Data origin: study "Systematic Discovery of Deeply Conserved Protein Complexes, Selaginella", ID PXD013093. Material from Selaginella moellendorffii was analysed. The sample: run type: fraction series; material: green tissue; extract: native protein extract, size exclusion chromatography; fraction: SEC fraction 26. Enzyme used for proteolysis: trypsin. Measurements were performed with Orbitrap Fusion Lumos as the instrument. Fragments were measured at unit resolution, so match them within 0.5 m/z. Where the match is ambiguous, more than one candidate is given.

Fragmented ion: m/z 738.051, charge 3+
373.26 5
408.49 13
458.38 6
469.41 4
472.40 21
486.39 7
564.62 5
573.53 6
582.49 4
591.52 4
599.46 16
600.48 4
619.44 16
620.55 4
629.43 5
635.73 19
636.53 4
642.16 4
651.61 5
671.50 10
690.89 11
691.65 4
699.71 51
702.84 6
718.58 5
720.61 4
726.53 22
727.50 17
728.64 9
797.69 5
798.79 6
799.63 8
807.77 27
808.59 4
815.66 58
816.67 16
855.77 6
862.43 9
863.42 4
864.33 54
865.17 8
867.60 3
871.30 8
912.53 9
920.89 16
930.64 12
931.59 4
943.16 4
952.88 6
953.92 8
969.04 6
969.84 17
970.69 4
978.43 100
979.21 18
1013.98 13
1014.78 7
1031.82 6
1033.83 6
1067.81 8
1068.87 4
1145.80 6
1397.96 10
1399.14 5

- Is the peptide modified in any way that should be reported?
  No, none.

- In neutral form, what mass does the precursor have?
  Taking the proton mass 1.00728 off the m/z and then multiplying by 3 gives 2211.131 Da.

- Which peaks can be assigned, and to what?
  y(18)++ 978.43; y(7)+ 815.66; y(16)++ 864.33; b(13)++ 699.71; y(15)++ 807.77; y(4)+ 472.40; b(5)+ 599.46; y(17)++ 920.89; y(7)+ M+1 816.67; y(5)+ 619.44; y(7)++ 408.49; y(19)++ 1013.98; y(8)+ 930.64; b(13)+ 1397.96; b(16)-H2O++ or b(16)-NH3++ 862.43; b(10)+ 1067.81; b(16)++ 871.30; b(4)+ 486.39; a(4)+ 458.38; y(10)++ 573.53; b(19)++ 1033.83; y(10)+ 1145.80; b(13)+ M+1 1399.14; y(6)+ 718.58; b(3)+ 373.26; b(11)++ 591.52; y(5)+ M+1 620.55; b(5)+ M+1 600.48; b(10)+ M+1 1068.87; y(8)+ M+1 931.59; b(12)++ 642.16

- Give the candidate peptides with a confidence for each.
  WADILKPGSVNTDPVFPNNK
Est. probability: 99%

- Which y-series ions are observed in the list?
  y4, y5, y6, y7, y8, y10, y15, y16, y17, y18 and y19.

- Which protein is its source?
  Chlorophyll a-b binding protein, chloroplastic (Lhca2-1, D8SNY1), residues 167 to 186; the same sequence is also encoded elsewhere (other genes: 1).